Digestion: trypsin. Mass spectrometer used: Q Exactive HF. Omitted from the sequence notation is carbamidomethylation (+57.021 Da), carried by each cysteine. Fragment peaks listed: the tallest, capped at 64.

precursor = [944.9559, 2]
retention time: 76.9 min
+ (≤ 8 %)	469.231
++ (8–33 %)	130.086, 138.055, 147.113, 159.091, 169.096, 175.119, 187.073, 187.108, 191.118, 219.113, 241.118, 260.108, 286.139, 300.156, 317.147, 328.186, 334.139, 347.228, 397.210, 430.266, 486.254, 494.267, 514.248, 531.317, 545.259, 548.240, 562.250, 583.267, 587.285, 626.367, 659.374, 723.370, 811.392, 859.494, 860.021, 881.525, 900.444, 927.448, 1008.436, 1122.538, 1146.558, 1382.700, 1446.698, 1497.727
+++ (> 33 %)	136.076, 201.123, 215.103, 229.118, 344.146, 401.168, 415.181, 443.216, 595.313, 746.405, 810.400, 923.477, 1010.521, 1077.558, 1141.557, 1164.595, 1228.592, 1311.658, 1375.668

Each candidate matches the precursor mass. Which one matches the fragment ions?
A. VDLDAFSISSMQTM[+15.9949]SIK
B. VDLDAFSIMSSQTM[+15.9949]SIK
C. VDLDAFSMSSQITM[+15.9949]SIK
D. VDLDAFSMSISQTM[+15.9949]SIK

Best fit: D

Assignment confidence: secure
Fragment ions:
y1	147.113
y3	347.228
y4	494.267
y5	595.313
y6	723.370
y7	810.400
y8	923.477
y9	1010.521
y10	1141.557
y11	1228.592
y12	1375.668
y13	1446.698
b2	215.103
b3	328.186
b4	443.216
b5	514.248
y1-17	130.086
y4-64	430.266
y5-64	531.317
y6-64	659.374
y7-64	746.405
y8-64	859.494
y10-64	1077.558
y11-64	1164.595
y12-64	1311.658
y13-64	1382.700
y14-64	1497.727
a2	187.108
a5	486.254
internal-LDA	300.156
internal-SQT	317.147
internal-DAF	334.139
internal-DLD	344.146
internal-DLDA	415.181